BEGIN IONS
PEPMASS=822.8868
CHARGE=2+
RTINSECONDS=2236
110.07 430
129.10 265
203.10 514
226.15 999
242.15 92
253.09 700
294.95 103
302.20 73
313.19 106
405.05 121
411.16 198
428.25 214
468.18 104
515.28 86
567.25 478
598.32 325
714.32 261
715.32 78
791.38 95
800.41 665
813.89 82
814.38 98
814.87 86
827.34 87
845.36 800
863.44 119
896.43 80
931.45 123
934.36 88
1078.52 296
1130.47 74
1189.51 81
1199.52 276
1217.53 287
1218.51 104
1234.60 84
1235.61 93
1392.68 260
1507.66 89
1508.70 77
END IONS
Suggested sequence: HDSAGVFMPSTSPKPS, probability 99%
PTMs: none; Chemical formula: C71H109N19O24S; Share of listed intensity explained: 82%; Backbone bonds with an ion: 9 of 15
Assignments:
- 110.07: imm H
- 203.10: y2
- 226.15: int PK
- 253.09: b2
- 313.19: y3-H2O
- 411.16: b4
- 428.25: y4
- 468.18: b5
- 515.28: y5
- 567.25: b6
- 598.32: y6-H2O
- 714.32: b7
- 800.41: y8
- 813.89: precursor-H2O++
- 814.38: precursor-NH3++
- 827.34: b8-H2O
- 845.36: b8
- 931.45: y9
- 1078.52: y10
- 1130.47: b11
- 1199.52: b12-H2O
- 1217.53: b12
- 1234.60: y12
- 1392.68: y14

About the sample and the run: Sample species: Homo sapiens. MS/MS fragmentation: HCD.